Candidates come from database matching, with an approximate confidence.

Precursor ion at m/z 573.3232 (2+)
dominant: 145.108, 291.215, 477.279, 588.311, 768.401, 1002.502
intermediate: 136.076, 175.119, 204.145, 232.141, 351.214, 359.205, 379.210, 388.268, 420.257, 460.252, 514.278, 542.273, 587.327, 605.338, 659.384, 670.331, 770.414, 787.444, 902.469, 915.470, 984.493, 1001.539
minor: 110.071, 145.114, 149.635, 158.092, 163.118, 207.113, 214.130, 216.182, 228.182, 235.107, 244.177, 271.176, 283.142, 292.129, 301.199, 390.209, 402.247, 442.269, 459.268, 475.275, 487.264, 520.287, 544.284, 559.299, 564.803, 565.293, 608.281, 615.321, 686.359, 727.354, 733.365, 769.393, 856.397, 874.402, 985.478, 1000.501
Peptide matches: {"(+144.10)-VDQGAATALR": "99%"}
Mods: an iTRAQ 4-plex tag on the N-terminus
Formula: C45[13C]3H84N15[15N]O16
Calculated monoisotopic mass: 1144.6322 Da
Mass error: -0.3 ppm
Cleavages seen: 7 of 9
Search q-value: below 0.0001
Species: Mus musculus
Order taken from the database: T7-L9
Peak labels: whole tag = 145.108, y9 = 902.469, y1 = 175.119, y8 = 787.444, a5 = 587.327, y7 = 659.384, b2 = 359.205, y8-NH3 = 770.414, a1 = 216.182, b7-H2O = 769.393, b3 = 487.264, b1 = 244.177, b5 = 615.321, a3 = 459.268, b4 = 544.284, y1-NH3 = 158.092, b6 = 686.359, y2-NH3 = 271.176

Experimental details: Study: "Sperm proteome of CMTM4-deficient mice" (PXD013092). Sampled organism(s): Mus musculus. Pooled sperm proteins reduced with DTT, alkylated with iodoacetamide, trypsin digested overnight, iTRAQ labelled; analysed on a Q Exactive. Sample details: material: sperm; itraq mix: Cmtm4 knockout and wild type. Cleaved with trypsin. Run on Q Exactive.